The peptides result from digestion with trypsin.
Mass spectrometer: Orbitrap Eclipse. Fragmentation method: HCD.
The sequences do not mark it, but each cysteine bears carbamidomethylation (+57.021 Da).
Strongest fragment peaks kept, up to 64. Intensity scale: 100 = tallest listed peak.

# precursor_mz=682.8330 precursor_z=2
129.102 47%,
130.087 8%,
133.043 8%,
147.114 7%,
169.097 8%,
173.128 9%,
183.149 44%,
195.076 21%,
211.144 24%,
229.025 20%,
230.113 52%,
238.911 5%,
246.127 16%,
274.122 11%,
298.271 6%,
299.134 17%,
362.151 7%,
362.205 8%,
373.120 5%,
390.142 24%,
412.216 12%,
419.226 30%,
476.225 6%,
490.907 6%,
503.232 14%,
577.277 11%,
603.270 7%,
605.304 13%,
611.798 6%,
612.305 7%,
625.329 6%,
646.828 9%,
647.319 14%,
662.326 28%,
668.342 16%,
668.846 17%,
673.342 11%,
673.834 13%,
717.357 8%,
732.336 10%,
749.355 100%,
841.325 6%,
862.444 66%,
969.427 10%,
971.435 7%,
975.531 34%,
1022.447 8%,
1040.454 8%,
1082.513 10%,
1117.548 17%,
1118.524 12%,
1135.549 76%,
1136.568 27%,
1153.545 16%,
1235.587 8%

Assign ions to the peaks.
y1 +K: 147.11
y3 +NT: 362.21
y4 +G: 419.23
y5 +W: 605.30
y6 +G: 662.33
y7 +S: 749.36
y8 +I: 862.44
y9 +L: 975.53
y10 +C: 1135.55
b2 +TQ: 230.11
b3 +C: 390.14
b4 +L: 503.23
y1-H2O: 129.10
y1-NH3: 130.09
y7-NH3: 732.34
y10-H2O: 1117.55
y10-NH3: 1118.52
b3-NH3: 373.12
a3: 362.15
p-H2O 2+: 673.83
int CL-CO: 246.13
int CL: 274.12
immonium C(cam): 133.04

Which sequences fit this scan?
  TQCLISGWGNTK (prob. 0.99)

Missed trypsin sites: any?
No site was missed.

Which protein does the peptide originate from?
Serine protease 1 (PRSS1, P00760, Bos taurus), residues 137 to 148.